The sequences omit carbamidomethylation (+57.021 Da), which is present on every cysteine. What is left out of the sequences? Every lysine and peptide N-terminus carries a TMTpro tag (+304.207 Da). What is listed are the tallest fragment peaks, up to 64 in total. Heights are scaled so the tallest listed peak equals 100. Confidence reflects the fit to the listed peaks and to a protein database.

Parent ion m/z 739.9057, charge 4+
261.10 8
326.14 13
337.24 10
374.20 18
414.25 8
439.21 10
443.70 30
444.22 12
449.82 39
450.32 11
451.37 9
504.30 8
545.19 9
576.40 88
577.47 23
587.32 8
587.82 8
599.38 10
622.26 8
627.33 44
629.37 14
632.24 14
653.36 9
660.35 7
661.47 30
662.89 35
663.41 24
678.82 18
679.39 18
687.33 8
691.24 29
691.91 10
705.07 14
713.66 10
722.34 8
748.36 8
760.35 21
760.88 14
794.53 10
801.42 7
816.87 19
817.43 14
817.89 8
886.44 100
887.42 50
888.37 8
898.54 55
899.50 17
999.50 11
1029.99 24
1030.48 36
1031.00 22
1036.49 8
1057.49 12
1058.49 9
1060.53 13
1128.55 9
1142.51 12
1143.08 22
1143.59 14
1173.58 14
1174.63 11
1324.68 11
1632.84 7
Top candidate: GTLPPGAPDFVYLPVEIPEGVSELR
Confidence: 90%
Not ruled out: nothing close
Calculated monoisotopic mass: 2955.5918 Da
Error: +0.6 ppm
Matched intensity: 53%
Taxon: Streptomyces formicae
Measured neutral mass: 2955.594 Da
Order not fixed by the main ion series: G1-L3, P5-G6, P8-F10, P14-V15, P18-E19, G20-V21, S22-R25
Assigned peaks:
337.24 → b4++
414.25 → b6++
443.70 → y8++
449.82 → b7++
504.30 → y4+
576.40 → b3+
577.47 → b3+ iso1
629.37 → b10++
660.35 → y6+
662.89 → y12++
760.35 → b12++
801.42 → y14++
816.87 → b13++
886.44 → y8+
887.42 → y8+ iso1
898.54 → b7+
899.50 → b7+ iso1
999.50 → y9+
1030.48 → y18++
1036.49 → b17++
1128.55 → y10+
1143.08 → y21++
1324.68 → y12+
1632.84 → b13+

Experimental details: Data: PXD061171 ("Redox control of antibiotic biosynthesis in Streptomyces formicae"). The sample analysed here came from Streptomyces formicae. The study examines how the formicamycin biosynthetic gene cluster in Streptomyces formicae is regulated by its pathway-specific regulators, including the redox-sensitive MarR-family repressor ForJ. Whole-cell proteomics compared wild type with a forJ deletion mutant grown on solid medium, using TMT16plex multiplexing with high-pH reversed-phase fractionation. Experimental condition: material: whole-cell biomass; medium: SFM agar; time: 5 days growth. Peptides were generated by digestion with trypsin. Fragmentation was carried out by CID, with Orbitrap Eclipse as the instrument. Fragment m/z values are accurate only to about 0.5.